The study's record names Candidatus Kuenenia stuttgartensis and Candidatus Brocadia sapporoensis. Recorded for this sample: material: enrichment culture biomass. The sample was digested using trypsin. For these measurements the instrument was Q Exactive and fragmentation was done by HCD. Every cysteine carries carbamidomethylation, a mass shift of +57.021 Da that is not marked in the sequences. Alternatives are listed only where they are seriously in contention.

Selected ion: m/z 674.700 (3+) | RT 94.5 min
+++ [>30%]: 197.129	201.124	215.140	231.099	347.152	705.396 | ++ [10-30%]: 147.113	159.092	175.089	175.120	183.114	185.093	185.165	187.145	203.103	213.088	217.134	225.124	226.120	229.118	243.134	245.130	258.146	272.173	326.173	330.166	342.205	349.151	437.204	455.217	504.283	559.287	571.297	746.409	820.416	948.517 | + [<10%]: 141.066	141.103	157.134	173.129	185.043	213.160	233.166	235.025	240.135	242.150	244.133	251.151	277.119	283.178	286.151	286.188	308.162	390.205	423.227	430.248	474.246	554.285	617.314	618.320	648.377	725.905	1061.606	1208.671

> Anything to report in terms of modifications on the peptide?
Nope.

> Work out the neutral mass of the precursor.
By the relation M = (m/z − 1.00728) × 3, M is 2021.078 Da.

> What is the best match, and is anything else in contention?
ELTEVIEFLKDPGKFEK 99%

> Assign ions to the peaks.
  705.396 y6
  215.140 a2
  243.134 b2
  147.113 y1
  326.173 b3-H2O
  330.166 int. TEV
  225.124 b2-H2O
  820.416 y7
  258.146 y2-H2O
  559.287 int. PGKFE
  948.517 y8
  342.205 int. EVI
  504.283 int. FLKD
  455.217 b4-H2O
  1061.606 y9
  423.227 y3
  1208.671 y10
  554.285 b5-H2O
  390.205 int. IEF
  430.248 int. PGKF
  725.905 y12++
  283.178 int. PGK

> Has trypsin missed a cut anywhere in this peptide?
2 left uncut: after K10 and K14.